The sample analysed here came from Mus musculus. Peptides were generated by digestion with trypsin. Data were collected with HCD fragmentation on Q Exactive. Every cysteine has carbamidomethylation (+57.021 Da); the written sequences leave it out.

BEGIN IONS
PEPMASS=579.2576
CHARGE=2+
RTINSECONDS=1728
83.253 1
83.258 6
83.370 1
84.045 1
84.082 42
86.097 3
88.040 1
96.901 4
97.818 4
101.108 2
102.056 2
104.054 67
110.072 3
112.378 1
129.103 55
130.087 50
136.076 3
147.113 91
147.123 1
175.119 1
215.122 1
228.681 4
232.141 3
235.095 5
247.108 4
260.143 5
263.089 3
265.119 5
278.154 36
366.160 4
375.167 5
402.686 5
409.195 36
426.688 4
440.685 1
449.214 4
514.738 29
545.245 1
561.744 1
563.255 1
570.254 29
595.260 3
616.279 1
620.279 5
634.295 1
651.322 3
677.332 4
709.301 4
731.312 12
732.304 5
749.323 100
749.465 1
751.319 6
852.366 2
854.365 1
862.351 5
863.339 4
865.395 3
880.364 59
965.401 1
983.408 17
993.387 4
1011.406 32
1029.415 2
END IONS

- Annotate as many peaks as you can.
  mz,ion
147.113,y1 +K
278.154,y2 +M
409.195,y3 +M
595.260,y5 +AD
709.301,y6 +N
865.395,y7 +R
514.738,y8^2 +Y
449.214,b3 +EYR
563.255,b4 +N
634.295,b5 +A
749.323,b6 +D
375.167,b6^2
880.364,b7 +M
440.685,b7^2
1011.406,b8 +M
129.103,y1-18
130.087,y1-17
260.143,y2-18
545.245,b4-18
616.279,b5-18
731.312,b6-18
732.304,b6-17
366.160,b6-18^2
862.351,b7-18
863.339,b7-17
993.387,b8-18
102.056,a1
265.119,a2
852.366,a7
983.408,a8
570.254,precursor-18^2
235.095,internal MM-28
263.089,internal MM
84.045,imm. E-18
84.082,imm. K-17
88.040,imm. D
101.108,imm. K
104.054,imm. M
136.076,imm. Y

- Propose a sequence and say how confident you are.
  1. EYRNADMMK	99%

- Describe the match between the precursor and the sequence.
  The m/z should be 579.2575 in theory, so the error is +0.1 ppm.

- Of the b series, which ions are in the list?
  b3, b4, b5, b6, b7 and b8.

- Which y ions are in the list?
  y1, y2, y3, y5, y6, y7 and y8.

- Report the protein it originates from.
  Complement C4-B (C4b, P01029), residues 578 to 586 (shared; other genes: 3).